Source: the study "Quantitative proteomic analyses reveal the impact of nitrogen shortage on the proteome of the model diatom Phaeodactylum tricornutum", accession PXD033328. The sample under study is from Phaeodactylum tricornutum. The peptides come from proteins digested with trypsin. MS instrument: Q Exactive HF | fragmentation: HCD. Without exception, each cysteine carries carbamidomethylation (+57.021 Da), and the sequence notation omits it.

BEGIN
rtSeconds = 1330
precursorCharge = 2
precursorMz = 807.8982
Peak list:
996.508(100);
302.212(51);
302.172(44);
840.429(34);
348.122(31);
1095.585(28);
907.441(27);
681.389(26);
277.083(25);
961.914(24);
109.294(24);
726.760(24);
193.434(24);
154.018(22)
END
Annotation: {"y7": 840.43, "y9 +GV": 996.51, "y10 +V": 1095.59, "internal-AM[+15.9949]E": 348.12}
Suggested sequence: TAM[+15.9949]EAVGVIQETHGR [toss-up, 60%]